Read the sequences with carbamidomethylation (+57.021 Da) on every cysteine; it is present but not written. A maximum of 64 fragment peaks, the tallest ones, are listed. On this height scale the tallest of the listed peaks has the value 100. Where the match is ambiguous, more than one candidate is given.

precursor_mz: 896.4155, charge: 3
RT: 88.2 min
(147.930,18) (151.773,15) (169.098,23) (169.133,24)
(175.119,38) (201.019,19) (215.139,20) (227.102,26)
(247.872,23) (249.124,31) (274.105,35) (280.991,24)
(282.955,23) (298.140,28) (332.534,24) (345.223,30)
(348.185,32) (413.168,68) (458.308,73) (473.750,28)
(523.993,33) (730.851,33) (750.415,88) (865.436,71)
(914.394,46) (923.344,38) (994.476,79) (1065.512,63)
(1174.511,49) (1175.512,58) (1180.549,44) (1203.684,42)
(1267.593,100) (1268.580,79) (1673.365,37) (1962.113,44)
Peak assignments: 1267.593 -> y11, 750.415 -> y6, 994.476 -> y8, 458.308 -> y4, 865.436 -> y7, 413.168 -> int(PEAD), 1065.512 -> y9, 1175.512 -> b11+i, 1174.511 -> b11, 914.394 -> b9-H2O, 1180.549 -> y10, 175.119 -> y1, 274.105 -> int(ADS), 345.223 -> y3, 298.140 -> int(PEA), 227.102 -> int(PE), 169.098 -> b2, 215.139 -> int(TL)
Peptide: APYPEADSTLEFVSDAEDYELGLR, 0.90
PTMs: none | Elemental formula: C119H175N27O44 | Precursor error: -1.5 ppm | Share of listed intensity explained: 62% | Protein: Valine--tRNA ligase, mitochondrial (MMYC01_200826, A0A175WFP5) | Taxon: Madurella mycetomatis | Order not shown by the fragments: A1-P2, Y3-E11, F12-V13, Y19-E20, G22-L23

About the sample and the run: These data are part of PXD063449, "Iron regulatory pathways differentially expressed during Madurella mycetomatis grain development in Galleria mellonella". This sample is of Madurella mycetomatis origin. Sample conditions: strain: MM55; material: mycelia; treatment: iron limitation; time: 7 days; medium: iron-deplete yeast nitrogen base with glucose and glutamine, pH 6.5; extract: SDS lysate, FASP tryptic digest. Peptides were produced with trypsin as the protease. The instrument was Q Exactive, and the fragmentation method was HCD.